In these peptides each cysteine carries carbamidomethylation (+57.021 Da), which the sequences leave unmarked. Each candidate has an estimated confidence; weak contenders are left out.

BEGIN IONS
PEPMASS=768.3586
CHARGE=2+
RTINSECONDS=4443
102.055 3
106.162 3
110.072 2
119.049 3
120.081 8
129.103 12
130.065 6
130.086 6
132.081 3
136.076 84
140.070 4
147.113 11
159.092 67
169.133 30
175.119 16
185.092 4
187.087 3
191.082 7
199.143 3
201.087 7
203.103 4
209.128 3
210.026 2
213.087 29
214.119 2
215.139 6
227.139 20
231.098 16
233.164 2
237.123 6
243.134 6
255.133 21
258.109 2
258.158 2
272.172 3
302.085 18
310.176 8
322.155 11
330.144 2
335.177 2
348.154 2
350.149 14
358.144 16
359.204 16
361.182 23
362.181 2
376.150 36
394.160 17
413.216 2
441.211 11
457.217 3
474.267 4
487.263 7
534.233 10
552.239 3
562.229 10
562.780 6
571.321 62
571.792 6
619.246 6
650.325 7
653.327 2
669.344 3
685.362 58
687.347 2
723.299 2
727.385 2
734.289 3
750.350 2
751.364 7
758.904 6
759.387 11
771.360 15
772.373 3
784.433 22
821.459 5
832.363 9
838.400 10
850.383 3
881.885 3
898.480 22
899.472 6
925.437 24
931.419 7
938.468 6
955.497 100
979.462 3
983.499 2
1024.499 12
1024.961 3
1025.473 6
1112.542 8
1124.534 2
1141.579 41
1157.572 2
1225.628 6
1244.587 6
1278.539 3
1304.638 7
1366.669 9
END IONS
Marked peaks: 175.12 -> y1; 361.18 -> y3; 474.27 -> y4; 571.32 -> y5; 685.36 -> y6; 784.43 -> y7; 898.48 -> y8; 955.50 -> y9; 1141.58 -> y10; 1304.64 -> y11; 231.10 -> b2; 394.16 -> b3; 850.38 -> b7; 938.47 -> y9-NH3; 562.78 -> y10-NH3^2; 213.09 -> b2-H2O; 376.15 -> b3-H2O; 562.23 -> b4-H2O; 619.25 -> b5-H2O; 832.36 -> b7-H2O; 102.06 -> a1; 203.10 -> a2; 214.12 -> internal NV; 322.16 -> internal YW-CO; 350.15 -> internal YW; 457.22 -> internal WGNV; 136.08 -> immonium Y; 159.09 -> immonium W
Putative peptide: ETYWGNVNPIGER with an M+1 precursor
ID confidence: 0.90
Also possible: none in contention
Mods: none
Theoretical neutral mass: 1533.7212 Da
Bonds covered: 10 of 12
Order not fixed by the main ion series: E1-T2, G11-E12

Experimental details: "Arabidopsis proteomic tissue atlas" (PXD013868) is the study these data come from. Sample: Arabidopsis thaliana. Sample details: strain: Columbia-0; genotype: wild type. Proteins were proteolysed with trypsin. Spectra from Q Exactive HF, fragmentation method HCD.